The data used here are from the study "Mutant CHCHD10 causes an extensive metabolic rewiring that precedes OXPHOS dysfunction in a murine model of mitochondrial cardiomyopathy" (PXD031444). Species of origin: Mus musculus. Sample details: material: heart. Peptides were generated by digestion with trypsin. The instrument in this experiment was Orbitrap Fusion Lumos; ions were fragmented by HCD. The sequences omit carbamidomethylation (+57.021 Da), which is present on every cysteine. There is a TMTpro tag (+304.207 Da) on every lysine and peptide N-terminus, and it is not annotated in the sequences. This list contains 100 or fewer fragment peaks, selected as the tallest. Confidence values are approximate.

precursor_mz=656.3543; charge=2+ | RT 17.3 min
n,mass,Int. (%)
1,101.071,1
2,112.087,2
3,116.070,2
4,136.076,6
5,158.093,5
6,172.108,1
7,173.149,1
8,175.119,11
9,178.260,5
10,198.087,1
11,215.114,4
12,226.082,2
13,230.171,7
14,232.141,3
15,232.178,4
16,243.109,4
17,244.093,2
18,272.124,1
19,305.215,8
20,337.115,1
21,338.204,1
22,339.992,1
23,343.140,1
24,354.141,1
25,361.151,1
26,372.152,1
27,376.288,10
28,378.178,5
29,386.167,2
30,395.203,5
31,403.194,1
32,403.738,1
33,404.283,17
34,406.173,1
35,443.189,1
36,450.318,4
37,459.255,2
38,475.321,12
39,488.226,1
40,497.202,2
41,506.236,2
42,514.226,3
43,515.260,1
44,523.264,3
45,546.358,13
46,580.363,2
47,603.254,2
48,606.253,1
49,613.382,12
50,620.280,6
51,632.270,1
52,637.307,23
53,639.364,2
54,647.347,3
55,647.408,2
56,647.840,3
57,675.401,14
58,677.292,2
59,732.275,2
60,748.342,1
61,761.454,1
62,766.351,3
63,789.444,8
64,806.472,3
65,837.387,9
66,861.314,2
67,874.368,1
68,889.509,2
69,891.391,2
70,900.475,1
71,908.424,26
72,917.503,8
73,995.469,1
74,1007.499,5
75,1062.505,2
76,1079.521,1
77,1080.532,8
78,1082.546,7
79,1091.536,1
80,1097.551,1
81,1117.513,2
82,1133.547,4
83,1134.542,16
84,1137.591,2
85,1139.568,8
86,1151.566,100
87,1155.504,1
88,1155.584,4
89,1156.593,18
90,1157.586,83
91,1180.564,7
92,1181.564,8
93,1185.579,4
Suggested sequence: VAAENQYGR, 99%
Mods: only the fixed ones
Calculated monoisotopic mass: 1310.6904 Da
Error: +2.8 ppm
Explained intensity: 39%
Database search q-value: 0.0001
Taxon: Mus musculus
Neutral mass: 1310.694 Da
Order not shown by the fragments: none
Fragment annotation:
ion	m/z
immonium Q	101.07
immonium R-NH3	112.09
immonium Y	136.08
y1-NH3	158.09
y1	175.12
y2-NH3	215.11
y2	232.14
int AAE	272.12
cleaved tag	305.22
int ENQ-H2O	354.14
int ENQ	372.15
a1	376.29
y3-NH3	378.18
int AAEN	386.17
y3	395.20
b1	404.28
int NQY	406.17
int AENQ	443.19
b2	475.32
y4-NH3	506.24
y4	523.26
b3	546.36
y5-NH3	620.28
y5	637.31
precursor-H2O++	647.35
a4	647.41
precursor-NH3++	647.84
b4	675.40
y6-H2O	748.34
a5	761.45
y6	766.35
b5	789.44
y7	837.39
a6	889.51
y8-NH3	891.39
b6-NH3	900.48
y8	908.42
b6	917.50
b8	1137.59